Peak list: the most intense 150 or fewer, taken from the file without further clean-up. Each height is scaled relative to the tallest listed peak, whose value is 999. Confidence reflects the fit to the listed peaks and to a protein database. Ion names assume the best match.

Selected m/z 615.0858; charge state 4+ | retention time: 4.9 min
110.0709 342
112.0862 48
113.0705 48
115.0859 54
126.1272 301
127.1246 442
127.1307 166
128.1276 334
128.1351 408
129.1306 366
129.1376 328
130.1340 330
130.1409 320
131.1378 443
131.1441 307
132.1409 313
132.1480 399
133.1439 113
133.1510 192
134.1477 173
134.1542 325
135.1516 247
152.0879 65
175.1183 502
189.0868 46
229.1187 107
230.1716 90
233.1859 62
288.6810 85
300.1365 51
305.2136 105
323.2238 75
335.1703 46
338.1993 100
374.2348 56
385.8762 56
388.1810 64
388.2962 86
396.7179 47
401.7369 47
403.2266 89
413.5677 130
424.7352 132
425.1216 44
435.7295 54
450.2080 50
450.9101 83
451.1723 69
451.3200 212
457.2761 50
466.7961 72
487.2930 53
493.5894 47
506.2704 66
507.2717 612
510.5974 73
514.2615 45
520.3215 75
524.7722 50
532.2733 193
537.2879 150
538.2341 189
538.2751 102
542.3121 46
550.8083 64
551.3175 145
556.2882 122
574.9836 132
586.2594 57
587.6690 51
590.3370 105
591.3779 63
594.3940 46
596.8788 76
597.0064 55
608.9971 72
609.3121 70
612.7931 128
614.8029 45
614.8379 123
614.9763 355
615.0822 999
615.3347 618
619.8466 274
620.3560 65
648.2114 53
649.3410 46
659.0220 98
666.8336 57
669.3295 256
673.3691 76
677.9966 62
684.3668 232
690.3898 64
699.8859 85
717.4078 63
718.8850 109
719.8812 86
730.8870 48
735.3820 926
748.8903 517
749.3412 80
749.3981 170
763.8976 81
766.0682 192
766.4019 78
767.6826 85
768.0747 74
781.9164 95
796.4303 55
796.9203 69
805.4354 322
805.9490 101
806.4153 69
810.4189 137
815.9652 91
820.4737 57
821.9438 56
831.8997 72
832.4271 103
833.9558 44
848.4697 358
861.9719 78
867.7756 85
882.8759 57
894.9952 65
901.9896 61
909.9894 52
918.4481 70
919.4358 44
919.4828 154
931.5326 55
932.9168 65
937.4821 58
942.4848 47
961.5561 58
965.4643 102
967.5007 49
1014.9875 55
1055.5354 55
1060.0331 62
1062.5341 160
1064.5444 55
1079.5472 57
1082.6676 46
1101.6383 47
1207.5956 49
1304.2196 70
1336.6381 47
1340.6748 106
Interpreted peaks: 175.1183 is y1; 403.2266 is y3; 532.2733 is y4; 669.3295 is y5; 335.1703 is y5^2; 1101.6383 is y6; 551.3175 is y6^2; 619.8466 is y7^2; 413.5677 is y7^3; 684.3668 is y8^2; 748.8903 is y9^2; 805.4354 is y10^2; 537.2879 is y10^3; 861.9719 is y11^2; 574.9836 is y11^3; 919.4828 is y12^2; 507.2717 is b2; 620.3560 is b3; 735.3820 is b4; 848.4697 is b5; 961.5561 is b6; 894.9952 is b10^2; 597.0064 is b10^3; 514.2615 is y4-H2O; 542.3121 is y6-H2O^2; 796.4303 is y10-H2O^2; 796.9203 is y10-NH3^2; 820.4737 is a5; 615.0822 is precursor^4; 229.1187 is DI internal; 110.0709 is immonium H; 112.0862 is immonium R-NH3; 305.2136 is intact tag; 126.1272 is reporter ion; 127.1246 is reporter ion; 127.1307 is reporter ion; 128.1276 is reporter ion; 128.1351 is reporter ion; 129.1306 is reporter ion; 129.1376 is reporter ion; 130.1340 is reporter ion; 130.1409 is reporter ion; 131.1378 is reporter ion; 131.1441 is reporter ion; 132.1409 is reporter ion; 132.1480 is reporter ion; 133.1439 is reporter ion; 133.1510 is reporter ion; 134.1477 is reporter ion; 134.1542 is reporter ion; 135.1516 is reporter ion; 615.3347 is precursor^4 iso1; 749.3981 is y9^2 iso1
Best match: (+304.21)-SDIDLLEEHK(+304.21)HELDR, probability 0.99
Mods: a TMTpro tag on the N-terminus and a TMTpro tag on K10
Theoretical neutral mass: 2456.3156 Da
Error: -0.6 ppm
Share of listed intensity explained: 64%
Backbone bonds with an ion: 12 of 14
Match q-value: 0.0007
Organism: Homo sapiens
Residues the ladder does not order: S1-D2, L13-D14

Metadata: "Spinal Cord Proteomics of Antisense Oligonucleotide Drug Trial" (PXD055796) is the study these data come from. Origin (species): Homo sapiens. Sample details: run type: fraction series; material: spinal cord tissue; extract: high-pH reversed-phase peptide fraction; fraction: 56. The enzyme used for digestion was trypsin. Precursors were fragmented using HCD; instrument: Orbitrap Astral.